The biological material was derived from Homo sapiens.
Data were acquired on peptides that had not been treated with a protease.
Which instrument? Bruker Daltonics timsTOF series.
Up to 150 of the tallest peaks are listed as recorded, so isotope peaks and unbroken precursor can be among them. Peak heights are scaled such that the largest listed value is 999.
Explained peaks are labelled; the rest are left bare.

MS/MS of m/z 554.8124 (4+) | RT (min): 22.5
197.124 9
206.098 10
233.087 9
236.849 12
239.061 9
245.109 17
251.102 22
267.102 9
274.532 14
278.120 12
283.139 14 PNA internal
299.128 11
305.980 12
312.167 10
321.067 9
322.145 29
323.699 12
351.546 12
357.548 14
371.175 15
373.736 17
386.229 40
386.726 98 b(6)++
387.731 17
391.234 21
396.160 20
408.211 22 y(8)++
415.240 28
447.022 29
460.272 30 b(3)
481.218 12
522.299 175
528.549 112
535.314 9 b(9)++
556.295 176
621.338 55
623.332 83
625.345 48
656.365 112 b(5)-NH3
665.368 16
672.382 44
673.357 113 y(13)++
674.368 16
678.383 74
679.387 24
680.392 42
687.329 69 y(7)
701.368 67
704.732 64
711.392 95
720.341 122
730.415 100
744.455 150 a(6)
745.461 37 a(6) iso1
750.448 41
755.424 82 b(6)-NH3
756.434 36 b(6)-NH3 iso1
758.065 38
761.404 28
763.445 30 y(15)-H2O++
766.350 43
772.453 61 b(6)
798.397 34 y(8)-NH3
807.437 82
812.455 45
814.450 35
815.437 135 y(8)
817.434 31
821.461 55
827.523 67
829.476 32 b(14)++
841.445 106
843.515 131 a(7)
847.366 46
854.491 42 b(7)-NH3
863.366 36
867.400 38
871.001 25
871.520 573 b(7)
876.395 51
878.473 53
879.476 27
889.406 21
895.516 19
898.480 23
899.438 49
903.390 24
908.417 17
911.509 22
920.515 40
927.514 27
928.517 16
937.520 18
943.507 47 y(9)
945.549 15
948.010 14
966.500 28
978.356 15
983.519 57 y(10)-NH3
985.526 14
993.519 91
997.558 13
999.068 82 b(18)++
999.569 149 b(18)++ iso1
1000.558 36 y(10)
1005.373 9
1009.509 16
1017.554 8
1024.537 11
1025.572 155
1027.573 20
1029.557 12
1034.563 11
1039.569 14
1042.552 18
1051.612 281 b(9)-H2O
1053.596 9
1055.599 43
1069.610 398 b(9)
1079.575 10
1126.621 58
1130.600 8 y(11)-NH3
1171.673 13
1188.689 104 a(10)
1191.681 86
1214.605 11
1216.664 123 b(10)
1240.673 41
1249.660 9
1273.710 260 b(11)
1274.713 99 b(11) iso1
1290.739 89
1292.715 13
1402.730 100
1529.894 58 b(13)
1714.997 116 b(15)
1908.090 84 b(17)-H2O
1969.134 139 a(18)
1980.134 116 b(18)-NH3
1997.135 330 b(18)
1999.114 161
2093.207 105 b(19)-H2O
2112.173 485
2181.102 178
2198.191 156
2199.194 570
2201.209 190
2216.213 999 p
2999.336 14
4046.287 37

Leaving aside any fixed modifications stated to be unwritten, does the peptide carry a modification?
No, none to report.

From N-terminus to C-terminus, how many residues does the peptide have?
Residues: 20.

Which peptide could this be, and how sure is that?
RRFVNVVPTFGKKKGPNANS
Posterior probability: 0.99
Lower-ranked matches: -

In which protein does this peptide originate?
Ubiquitin-like FUBI-ribosomal protein eS30 fusion protein (FAU, P62861), residues 114 to 133.